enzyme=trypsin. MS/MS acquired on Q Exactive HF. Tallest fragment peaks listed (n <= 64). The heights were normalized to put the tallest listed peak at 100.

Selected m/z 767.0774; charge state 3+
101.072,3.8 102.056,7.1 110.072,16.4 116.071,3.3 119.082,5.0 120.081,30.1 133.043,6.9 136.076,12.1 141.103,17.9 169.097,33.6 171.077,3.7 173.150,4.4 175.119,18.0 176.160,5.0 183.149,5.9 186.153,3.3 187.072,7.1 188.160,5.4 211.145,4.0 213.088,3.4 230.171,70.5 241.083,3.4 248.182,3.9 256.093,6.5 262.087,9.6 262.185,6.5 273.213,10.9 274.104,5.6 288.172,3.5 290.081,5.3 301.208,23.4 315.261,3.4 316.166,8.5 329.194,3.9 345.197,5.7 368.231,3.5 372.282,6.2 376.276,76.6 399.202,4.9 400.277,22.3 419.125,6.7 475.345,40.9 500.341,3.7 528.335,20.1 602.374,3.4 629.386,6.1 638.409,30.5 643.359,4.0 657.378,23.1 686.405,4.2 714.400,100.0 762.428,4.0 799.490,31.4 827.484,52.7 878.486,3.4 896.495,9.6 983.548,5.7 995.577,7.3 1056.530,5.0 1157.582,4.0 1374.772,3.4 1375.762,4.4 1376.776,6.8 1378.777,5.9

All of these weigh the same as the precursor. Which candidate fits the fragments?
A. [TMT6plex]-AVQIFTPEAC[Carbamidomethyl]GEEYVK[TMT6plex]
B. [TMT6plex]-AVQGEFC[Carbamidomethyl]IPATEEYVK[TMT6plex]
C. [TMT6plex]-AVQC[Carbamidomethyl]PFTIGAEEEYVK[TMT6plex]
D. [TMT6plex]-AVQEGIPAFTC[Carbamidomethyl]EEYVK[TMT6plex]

Choose D, [TMT6plex]-AVQEGIPAFTC[Carbamidomethyl]EEYVK[TMT6plex]. Matched b and y ion counts: 7 for A, 8 for B, 7 for C and 13 for D.

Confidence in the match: 0.99
Peak assignments: [(101.072, "imm(Q)"), (102.056, "imm(E)"), (120.081, "imm(F)"), (133.043, "imm(C(cam))"), (136.076, "imm(Y)"), (141.103, "internal-PA-CO"), (169.097, "internal-PA"), (183.149, "internal-IP-CO"), (187.072, "internal-EG"), (211.145, "internal-IP"), (230.171, "intact tag"), (262.087, "internal-TC[Carbamidomethyl]"), (273.213, "a1"), (290.081, "internal-C[Carbamidomethyl]E"), (301.208, "b1"), (316.166, "internal-PAF"), (372.282, "a2"), (376.276, "y1"), (400.277, "b2"), (419.125, "internal-C[Carbamidomethyl]EE"), (475.345, "y2"), (500.341, "a3"), (528.335, "b3"), (629.386, "a4"), (638.409, "y3"), (657.378, "b4"), (686.405, "a5"), (714.400, "b5"), (799.490, "a6"), (827.484, "b6"), (878.486, "y5-H2O"), (896.495, "y5"), (995.577, "b8"), (1056.530, "y6"), (1157.582, "y7")]